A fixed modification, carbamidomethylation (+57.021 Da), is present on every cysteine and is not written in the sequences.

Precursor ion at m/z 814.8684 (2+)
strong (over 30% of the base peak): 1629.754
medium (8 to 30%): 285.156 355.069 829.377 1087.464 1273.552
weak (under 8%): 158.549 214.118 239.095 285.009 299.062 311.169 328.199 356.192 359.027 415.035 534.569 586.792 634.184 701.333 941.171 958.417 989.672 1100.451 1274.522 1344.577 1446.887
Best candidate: AAAAAWEEPSSGN[-17.0265]GTAR
Match confidence: less likely
Alternatives: none found
Neutral mass: 1627.722 Da
Matched peaks: 829.377 y9 | 1087.464 y11 | 285.156 b4 | 1273.552 y12 | 958.417 y10 | 356.192 b5 | 214.118 b3 | 328.199 a5 | 1344.577 y13

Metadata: Sample source (organism): Homo sapiens. Sample details: strain: HCT116; material: cells; treatment: DSP crosslinking; extract: immunoprecipitation, on-bead tryptic digest. The sample was digested using trypsin. Recorded on Q Exactive Plus. Where isotope peaks gave a fragment's charge, it was converted to its singly charged m/z.